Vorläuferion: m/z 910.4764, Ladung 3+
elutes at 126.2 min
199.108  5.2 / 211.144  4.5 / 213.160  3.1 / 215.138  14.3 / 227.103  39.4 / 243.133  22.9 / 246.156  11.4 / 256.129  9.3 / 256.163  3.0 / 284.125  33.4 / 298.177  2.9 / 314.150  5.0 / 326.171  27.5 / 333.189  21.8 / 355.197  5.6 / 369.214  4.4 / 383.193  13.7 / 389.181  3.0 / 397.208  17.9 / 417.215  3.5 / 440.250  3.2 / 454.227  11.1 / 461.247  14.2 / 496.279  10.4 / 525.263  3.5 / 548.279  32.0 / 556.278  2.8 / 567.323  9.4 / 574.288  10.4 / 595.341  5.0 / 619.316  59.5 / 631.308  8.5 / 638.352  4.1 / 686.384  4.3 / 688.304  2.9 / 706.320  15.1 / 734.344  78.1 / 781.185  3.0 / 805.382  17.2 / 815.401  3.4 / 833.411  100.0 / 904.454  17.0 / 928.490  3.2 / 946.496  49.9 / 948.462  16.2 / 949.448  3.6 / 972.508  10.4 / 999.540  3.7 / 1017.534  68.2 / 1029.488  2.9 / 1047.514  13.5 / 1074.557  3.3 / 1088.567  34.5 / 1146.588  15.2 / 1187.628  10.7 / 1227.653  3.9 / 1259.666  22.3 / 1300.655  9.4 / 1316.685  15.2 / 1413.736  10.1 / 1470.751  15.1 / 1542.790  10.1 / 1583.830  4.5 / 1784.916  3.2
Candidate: LEPSFGPGYVVLGPEVAALVDASQSAR - very high
Modified residues: none
Theoretical neutral mass: 2728.4072 Da
Intensity explained: 80%
Bond coverage: 19 of 26
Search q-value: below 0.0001
Neutral mass: 2728.407 Da
Residues the ladder does not order: L1-E2, P3-F5, P7-V10, A26-R27
Fragment annotation:
- y8, 833.411
- y7, 734.344
- y10, 1017.534
- y6, 619.316
- y9, 946.496
- int EP, 227.103
- y11, 1088.567
- int GPE, 284.125
- y5, 548.279
- int PEV, 326.171
- b2, 243.133
- b12, 1259.666
- y3, 333.189
- int LGPE, 397.208
- b11, 1146.588
- b13, 1316.685
- y15, 1470.751
- a2, 215.138
- y4, 461.247
- int GPEV, 383.193
- b10, 1047.514
- y2, 246.156
- y12, 1187.628
- b5, 574.288
- b15, 1542.790
- b14, 1413.736
- b6, 631.308
- int EP-CO, 199.108
- y16, 1583.830
- y8(2+), 417.215
- y8-H2O, 815.401
- y9-H2O, 928.490
- int VL, 213.160
- int PSFG, 389.181
- b5-H2O, 556.278

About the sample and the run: The sample comes from Microbacterium sp. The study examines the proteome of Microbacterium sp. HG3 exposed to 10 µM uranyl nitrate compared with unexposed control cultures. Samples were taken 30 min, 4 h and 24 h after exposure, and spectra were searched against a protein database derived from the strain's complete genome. The sample: strain: HG3. Enzymatic digestion was performed using trypsin. The data come from Q Exactive HF.